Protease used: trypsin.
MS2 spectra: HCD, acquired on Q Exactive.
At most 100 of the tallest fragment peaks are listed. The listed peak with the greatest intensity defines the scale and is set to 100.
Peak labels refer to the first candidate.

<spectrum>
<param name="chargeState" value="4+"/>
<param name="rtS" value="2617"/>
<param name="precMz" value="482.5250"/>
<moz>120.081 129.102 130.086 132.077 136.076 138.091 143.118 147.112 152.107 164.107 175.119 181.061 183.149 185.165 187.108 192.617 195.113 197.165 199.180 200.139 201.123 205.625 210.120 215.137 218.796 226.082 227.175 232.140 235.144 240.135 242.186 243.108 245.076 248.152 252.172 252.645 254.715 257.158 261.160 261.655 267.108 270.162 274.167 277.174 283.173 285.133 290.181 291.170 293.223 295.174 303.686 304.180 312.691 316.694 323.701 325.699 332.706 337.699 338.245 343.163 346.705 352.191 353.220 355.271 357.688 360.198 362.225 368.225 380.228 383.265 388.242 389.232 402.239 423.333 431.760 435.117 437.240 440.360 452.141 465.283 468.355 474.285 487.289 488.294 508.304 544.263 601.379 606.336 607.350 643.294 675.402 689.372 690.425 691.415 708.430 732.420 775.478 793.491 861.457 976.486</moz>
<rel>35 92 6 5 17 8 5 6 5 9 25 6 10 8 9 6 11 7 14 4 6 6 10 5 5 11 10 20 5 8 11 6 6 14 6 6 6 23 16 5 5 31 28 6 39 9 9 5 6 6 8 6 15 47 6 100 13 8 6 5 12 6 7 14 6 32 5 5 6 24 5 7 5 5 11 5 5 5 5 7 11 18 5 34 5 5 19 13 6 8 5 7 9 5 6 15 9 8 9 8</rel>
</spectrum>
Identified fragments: y4 = 488.29, y3 = 360.20, y1 = 175.12, y2 = 232.14, y5 = 601.38, y6 = 732.42, b3 = 355.27, b4 = 468.36, b2 = 242.19, y7 = 861.46, y8 = 976.49, b3-NH3 = 338.25, y9-NH3++ = 544.26, a4 = 440.36
Putative IDs:
1) IKLLIQNQDEMIKQGR: confident
Modifications: none; Formula: C83H147N25O25S; Calculated monoisotopic mass: 1926.0721 Da; Precursor mass error: -0.6 ppm; Explained intensity: 18%; Bond coverage: 11 of 15; Measured neutral mass: 1926.071 Da; Order not fixed by the main ion series: I1-K2, I5-Q8